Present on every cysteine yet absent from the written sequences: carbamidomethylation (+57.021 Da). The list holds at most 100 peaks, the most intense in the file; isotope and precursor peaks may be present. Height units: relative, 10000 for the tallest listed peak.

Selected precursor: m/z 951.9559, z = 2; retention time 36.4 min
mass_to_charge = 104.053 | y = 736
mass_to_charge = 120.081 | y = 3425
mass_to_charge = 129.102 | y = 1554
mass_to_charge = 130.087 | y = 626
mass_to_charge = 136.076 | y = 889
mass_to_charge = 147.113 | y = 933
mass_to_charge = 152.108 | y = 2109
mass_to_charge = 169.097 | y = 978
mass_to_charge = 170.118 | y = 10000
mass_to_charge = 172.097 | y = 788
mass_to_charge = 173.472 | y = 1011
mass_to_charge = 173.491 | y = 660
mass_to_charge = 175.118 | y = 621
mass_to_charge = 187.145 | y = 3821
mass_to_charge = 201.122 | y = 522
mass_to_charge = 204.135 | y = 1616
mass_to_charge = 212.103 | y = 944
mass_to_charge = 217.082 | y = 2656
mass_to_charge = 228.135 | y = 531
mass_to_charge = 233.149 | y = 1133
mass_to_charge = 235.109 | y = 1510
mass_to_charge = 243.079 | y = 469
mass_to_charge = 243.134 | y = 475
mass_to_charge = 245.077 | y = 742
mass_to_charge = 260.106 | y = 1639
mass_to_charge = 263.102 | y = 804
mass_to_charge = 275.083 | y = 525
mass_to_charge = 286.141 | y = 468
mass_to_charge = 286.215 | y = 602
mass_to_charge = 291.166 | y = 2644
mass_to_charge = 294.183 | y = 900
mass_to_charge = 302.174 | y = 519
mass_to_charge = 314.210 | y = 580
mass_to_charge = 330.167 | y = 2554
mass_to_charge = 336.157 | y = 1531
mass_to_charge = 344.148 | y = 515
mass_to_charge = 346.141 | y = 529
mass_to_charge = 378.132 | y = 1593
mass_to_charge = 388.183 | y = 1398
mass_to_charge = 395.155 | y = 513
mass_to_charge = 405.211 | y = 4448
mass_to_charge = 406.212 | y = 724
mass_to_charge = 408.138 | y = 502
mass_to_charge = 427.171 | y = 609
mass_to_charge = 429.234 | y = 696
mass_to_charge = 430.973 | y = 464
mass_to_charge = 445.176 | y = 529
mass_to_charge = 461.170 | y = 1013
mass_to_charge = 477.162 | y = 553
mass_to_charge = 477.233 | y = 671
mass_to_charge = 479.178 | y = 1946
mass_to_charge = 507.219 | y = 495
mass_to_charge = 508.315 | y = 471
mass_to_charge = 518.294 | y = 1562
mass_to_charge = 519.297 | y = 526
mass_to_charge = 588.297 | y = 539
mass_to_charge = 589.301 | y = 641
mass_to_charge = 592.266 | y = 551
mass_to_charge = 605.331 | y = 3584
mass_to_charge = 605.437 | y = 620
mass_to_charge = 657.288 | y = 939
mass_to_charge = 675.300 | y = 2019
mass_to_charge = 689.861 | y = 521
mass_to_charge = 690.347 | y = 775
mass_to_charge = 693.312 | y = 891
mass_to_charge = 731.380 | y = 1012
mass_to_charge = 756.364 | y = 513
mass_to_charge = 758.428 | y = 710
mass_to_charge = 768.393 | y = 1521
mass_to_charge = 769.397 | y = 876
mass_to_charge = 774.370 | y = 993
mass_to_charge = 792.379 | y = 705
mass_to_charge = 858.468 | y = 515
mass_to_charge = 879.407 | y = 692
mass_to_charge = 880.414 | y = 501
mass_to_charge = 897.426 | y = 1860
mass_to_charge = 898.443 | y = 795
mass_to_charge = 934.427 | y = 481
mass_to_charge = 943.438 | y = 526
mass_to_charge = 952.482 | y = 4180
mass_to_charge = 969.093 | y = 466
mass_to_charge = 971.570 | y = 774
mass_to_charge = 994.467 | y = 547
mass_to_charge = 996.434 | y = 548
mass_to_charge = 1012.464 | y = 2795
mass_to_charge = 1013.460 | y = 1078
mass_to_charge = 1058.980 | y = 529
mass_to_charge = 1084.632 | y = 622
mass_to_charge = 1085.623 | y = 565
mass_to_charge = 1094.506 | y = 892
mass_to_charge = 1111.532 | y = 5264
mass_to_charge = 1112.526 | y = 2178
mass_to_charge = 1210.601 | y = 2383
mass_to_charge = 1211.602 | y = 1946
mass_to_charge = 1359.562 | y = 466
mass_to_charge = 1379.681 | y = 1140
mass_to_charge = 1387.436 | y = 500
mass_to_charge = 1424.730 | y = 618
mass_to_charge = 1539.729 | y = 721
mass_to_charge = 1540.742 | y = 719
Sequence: TDFDK(hib)VVDEYSLNSGK, 90%
Modifications: hydroxyisobutyrylation on K5 | Elemental formula: C83H127N19O32 | Monoisotopic mass: 1901.8895 Da | From protein: Hexokinase-1 (Hk1, P17710) | Location: 779-794 | Taxon: Mus musculus
Explained peaks: immonium F (120.081); y1-H2O (129.102); y1-NH3 (130.087); immonium Y (136.076); y1 (147.113); internal-SL (201.122); y2 (204.135); b2 (217.082); internal-LN (228.135); internal-DF-CO (235.109); internal-DE (245.077); internal-DF (263.102); internal-K(hib)V-CO (286.215); y3 (291.166); internal-DK(hib)-CO (302.174); internal-K(hib)V (314.210); internal-DK(hib) (330.167); a3 (336.157); internal-VDE (344.148); b3-H2O (346.141); internal-DFD (378.132); y4-NH3 (388.183); y4 (405.211); y4+i (406.212); internal-DEY (408.138); internal-DK(hib)V (429.234); b4-H2O (461.170); internal-FDK(hib) (477.233); b4 (479.178); y5 (518.294); y5+i (519.297); y6-NH3 (588.297); internal-DFDK(hib) (592.266); y6 (605.331); b5-H2O (675.300); b5 (693.312); y7 (768.393); y7+i (769.397); b6-H2O (774.370); b6 (792.379); y8 (897.426); precursor-NH3²⁺ (943.438); y9 (1012.464); y9+i (1013.460); y10-NH3 (1094.506); y10 (1111.532); y10+i (1112.526); y11 (1210.601); y11+i (1211.602); y12 (1424.730)

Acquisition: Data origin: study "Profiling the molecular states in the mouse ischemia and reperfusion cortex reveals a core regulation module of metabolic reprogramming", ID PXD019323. Biological source: Mus musculus. The proteins had been digested by trypsin. Instrument: Q Exactive Plus, HCD.